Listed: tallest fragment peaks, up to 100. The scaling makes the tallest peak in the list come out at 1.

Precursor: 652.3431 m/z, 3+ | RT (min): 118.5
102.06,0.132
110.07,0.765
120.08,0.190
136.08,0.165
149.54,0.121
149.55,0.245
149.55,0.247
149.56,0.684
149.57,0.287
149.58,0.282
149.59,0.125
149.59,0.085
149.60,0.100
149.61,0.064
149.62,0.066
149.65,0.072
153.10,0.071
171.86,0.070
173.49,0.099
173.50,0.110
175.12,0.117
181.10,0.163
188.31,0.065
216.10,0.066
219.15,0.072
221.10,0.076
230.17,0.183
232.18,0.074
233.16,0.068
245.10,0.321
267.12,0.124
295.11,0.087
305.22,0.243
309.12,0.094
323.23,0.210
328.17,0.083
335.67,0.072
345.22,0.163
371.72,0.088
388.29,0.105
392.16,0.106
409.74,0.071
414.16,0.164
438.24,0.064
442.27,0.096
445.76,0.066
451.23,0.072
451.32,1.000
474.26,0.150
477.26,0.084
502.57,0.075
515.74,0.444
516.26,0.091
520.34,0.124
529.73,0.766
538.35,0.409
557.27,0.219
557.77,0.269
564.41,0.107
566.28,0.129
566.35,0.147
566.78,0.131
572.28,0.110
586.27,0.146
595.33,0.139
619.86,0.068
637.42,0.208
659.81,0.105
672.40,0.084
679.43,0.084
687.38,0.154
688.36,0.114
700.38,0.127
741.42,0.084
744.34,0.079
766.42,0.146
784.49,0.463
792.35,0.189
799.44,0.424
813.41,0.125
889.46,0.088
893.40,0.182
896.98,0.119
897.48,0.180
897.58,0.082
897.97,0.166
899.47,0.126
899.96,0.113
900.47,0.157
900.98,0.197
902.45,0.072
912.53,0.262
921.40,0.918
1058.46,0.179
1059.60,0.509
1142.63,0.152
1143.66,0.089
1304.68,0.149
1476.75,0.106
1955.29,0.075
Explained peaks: y(1) (451.32), b(5) (921.40), b(6)(2+) (529.73), immonium H (110.07), y(4) (784.49), y(2) (538.35), cleaved tag (305.22), y(3) (637.42), immonium F (120.08), b(4) (792.35), a(5) (893.40), b(6) (1058.46), b(7)(2+) (586.27), immonium E (102.06), y(2)-H2O (520.34), b(8)(2+) (659.81), y(5) (897.58), b(10)-NH3(2+) (744.34)
Ranking: {"(tmtpro)-C(cam)N(-nh3)TEEHIFVSK(tmtpro)": "70%"}
Neutral mass: 1954.007 Da

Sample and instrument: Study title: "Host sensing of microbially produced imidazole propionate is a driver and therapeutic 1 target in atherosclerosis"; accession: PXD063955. Organism of origin: Mus musculus. The enzyme used for digestion was trypsin. Data were collected with HCD fragmentation on Orbitrap Fusion.